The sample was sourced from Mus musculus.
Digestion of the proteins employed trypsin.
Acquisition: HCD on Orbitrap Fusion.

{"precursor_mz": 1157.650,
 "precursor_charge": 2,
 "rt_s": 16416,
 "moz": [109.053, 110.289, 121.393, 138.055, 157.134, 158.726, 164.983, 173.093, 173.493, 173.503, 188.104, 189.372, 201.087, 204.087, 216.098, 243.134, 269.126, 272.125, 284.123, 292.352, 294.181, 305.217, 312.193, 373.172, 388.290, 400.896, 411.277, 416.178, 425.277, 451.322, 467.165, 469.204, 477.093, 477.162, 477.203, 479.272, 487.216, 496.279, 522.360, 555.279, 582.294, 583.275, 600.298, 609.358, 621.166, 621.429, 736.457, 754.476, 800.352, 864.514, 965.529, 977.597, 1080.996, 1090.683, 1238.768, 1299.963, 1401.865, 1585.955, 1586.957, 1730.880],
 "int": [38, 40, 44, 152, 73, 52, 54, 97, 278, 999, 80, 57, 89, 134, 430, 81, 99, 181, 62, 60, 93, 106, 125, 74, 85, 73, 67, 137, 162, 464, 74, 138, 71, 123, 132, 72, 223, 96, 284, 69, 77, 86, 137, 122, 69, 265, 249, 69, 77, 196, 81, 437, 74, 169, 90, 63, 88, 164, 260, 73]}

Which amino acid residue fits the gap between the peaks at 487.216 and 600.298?
Gap 113.082: leucine or isoleucine (L/I), residue mass 113.084.

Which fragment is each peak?
internal TA 173.093 | a2 188.104 | internal AE 201.087 | b2 216.098 | internal LE 243.134 | b3-H2O 269.126 | internal AEA 272.125 | internal PTL-H2O 294.181 | cleaved tag 305.217 | internal PTL 312.193 | internal TAEA 373.172 | b4 416.178 | internal PTLI 425.277 | y1 451.322 | b5-H2O 469.204 | b5 487.216 | internal PSPTL 496.279 | y2 522.360 | b6-H2O 582.294 | b6-NH3 583.275 | b6 600.298 | y3 621.429 | y4 736.457 | y5 864.514 | y6 977.597 | y7 1090.683 | y10 1401.865 | y12 1585.955 | y12 iso1 1586.957

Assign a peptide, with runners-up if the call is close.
{"NTAEALEPSPTLILQDVAK(tmtpro)": "high, 99%"}